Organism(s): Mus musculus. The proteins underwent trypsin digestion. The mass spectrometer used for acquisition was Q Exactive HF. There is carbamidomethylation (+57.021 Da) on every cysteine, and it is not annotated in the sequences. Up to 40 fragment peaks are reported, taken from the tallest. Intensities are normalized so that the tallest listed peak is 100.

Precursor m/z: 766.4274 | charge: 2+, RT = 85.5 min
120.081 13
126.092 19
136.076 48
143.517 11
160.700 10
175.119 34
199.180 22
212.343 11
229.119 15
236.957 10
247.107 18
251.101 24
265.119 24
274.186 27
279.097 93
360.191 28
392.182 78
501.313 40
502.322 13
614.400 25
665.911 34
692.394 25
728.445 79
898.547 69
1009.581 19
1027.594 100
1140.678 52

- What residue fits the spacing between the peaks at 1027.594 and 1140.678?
  With a residue mass of 113.084, leucine or isoleucine (L/I) matches the gap of 113.084.

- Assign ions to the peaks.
  175.119 y(1)
274.186 y(2)
501.313 y(4)
614.400 y(5)
728.445 y(6)
898.547 y(7)
1027.594 y(8)
1140.678 y(9)
279.097 b(2)
392.182 b(3)
1009.581 y(8)-H2O
251.101 a(2)
229.119 DL internal
126.092 imm K(ac)-NH3
136.076 imm Y

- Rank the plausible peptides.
  YDLLEK(ac)NINIVR
Conf.: 0.99

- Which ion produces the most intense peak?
  At m/z 1027.594 the ion is y(8), which denotes the last 8 residues (EKNINIVR), charge 1+.

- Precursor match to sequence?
  Referenced to the computed m/z of 766.4276, the error is -0.2 ppm.

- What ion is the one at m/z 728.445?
  The peak at m/z 728.445 is y(6): the last 6 residues (NINIVR), charge 1+.